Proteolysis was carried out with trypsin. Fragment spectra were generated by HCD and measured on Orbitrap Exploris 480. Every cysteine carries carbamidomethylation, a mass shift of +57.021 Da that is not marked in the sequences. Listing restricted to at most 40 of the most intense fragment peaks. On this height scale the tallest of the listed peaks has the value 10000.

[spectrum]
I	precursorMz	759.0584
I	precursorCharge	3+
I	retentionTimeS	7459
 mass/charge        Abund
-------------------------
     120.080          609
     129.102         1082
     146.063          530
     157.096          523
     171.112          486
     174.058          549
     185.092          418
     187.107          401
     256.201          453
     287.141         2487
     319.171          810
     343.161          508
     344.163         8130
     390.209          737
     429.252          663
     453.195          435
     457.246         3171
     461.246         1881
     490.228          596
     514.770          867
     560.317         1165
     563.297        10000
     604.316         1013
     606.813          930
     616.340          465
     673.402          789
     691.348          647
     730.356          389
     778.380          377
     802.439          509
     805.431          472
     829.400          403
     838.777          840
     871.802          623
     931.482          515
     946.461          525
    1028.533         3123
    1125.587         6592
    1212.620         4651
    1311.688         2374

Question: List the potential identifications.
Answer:
1. [+42.0106]-MLGIFSSSVVSPPEELVAAGSR - 99%

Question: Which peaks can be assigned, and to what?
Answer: 319.171: y3 | 390.209: y4 | 461.246: y5 | 560.317: y6 | 673.402: y7 | 802.439: y8 | 931.482: y9 | 1028.533: y10 | 514.770: y10++ | 1125.587: y11 | 563.297: y11++ | 1212.620: y12 | 606.813: y12++ | 1311.688: y13 | 174.058: b1 | 287.141: b2 | 344.163: b3 | 457.246: b4 | 604.316: b5 | 691.348: b6 | 778.380: b7 | 946.461: b9-H2O | 146.063: a1 | 429.252: a4 | 157.096: internal SP-CO | 171.112: internal LG | 185.092: internal SP | 187.107: internal SV | 453.195: internal PPEE | 120.080: imm. F